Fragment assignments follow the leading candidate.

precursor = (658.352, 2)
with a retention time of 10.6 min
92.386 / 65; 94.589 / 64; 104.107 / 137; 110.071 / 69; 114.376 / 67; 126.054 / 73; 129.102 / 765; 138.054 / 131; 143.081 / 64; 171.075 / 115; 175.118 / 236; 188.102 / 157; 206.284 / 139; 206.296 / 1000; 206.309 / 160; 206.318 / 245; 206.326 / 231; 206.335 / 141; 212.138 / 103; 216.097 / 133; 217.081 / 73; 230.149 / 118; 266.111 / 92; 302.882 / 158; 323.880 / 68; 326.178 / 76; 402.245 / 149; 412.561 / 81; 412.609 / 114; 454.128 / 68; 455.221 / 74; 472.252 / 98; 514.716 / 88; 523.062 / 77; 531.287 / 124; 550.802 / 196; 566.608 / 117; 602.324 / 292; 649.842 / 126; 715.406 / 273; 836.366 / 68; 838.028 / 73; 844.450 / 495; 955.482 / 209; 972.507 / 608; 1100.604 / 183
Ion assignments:
mz,ion
175.118,y1
402.245,y3
531.287,y4
602.324,y5
715.406,y6
844.450,y7
972.507,y8
1100.604,y9
550.802,y9²⁺
216.097,b2
472.252,b4
955.482,y8-NH3
326.178,b3-H2O
455.221,b4-NH3
188.102,a2
649.842,prec-NH3²⁺
212.138,TK-H2O internal
230.149,TK internal
Proposed sequence: NTKQEIAEINR, probability 99%
PTMs: none | Molecular formula: C54H94N18O20 | Calculated mass: 1314.6892 Da | Matched intensity: 45% | Bond coverage: 8 of 10 | Observed mass: 1314.689 Da | Order taken from the database: N1-T2, I9-N10

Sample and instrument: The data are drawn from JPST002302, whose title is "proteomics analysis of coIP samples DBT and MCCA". The sample was sourced from Mus musculus. Heart lysates in RIPA buffer immunoprecipitated with anti-DBT, anti-MCCA or IgG on protein G beads; tryptic peptides analysed label-free by nanoLC C18 on Q Exactive HF, positive ESI, data-dependent acquisition. The sample: treatment: anti-DBT antibody pull-down. Protease used: trypsin. Spectra were acquired by HCD fragmentation.